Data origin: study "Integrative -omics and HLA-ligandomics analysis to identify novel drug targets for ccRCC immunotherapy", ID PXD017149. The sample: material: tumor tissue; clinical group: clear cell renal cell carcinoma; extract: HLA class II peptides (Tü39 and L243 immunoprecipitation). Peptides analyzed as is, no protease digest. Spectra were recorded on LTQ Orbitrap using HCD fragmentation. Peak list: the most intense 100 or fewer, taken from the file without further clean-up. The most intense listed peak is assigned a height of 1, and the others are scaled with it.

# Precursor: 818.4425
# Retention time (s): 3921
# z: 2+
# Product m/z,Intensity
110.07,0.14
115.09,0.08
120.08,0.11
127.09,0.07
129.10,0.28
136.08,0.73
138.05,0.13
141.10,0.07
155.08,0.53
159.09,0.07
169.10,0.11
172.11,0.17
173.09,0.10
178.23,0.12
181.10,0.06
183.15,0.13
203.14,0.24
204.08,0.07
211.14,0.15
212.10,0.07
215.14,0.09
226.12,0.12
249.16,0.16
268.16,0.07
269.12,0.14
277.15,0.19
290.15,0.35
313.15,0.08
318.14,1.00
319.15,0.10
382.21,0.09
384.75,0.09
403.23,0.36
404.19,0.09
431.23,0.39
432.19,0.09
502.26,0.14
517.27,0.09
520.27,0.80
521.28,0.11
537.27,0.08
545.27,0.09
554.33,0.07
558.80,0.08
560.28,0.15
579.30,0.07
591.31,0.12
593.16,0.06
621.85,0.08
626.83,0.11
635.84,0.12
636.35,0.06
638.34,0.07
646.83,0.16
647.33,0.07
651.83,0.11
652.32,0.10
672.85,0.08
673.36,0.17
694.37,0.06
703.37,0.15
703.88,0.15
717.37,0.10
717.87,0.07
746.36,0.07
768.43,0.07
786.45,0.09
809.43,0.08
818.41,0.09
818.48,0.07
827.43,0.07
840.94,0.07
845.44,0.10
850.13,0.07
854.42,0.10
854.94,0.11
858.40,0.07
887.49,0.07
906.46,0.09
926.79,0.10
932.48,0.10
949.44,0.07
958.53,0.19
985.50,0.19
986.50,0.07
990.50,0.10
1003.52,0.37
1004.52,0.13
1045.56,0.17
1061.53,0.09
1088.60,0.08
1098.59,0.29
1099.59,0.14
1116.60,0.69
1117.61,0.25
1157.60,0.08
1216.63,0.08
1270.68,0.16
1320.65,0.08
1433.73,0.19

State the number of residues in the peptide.
16 residues in total.

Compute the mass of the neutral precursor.
It is 1634.870 Da, since (m/z − 1.00728) × 2 gives that value.

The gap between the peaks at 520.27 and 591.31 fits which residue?
The peaks are 71.04 apart, matching alanine (A) with residue mass 71.04.

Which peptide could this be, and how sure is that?
IPGNYKLTASAPGYLA (99%)

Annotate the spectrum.
Imm-Y at 136.08, a(2) at 183.15, y(2) at 203.14, b(2) at 211.14, int APG at 226.12, b(3) at 268.16, int PGN at 269.12, int SAPG at 313.15, int PGY at 318.14, int PGY isotope at 319.15, b(4) at 382.21, int PGYL at 431.23, int PGNY at 432.19, a(5) at 517.27, y(5) at 520.27, y(5) isotope at 521.28, b(5) at 545.27, b(11)^2 at 558.80, int PGNYK at 560.28, y(6) at 591.31, b(13)-18^2 at 626.83, b(13)^2 at 635.84, b(6) at 673.36, b(14)^2 at 717.37, b(14)^2 isotope at 717.87, b(7)-18 at 768.43, b(7) at 786.45, precursor-18^2 at 809.43, b(8) at 887.49, b(9) at 958.53, b(10) at 1045.56, a(11) at 1088.60, b(11)-18 at 1098.59, b(11)-18 isotope at 1099.59, b(11) at 1116.60, b(11) isotope at 1117.61, b(13) at 1270.68, b(14) at 1433.73

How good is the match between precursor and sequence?
The deviation from the calculated m/z of 818.4407 is +2.2 ppm.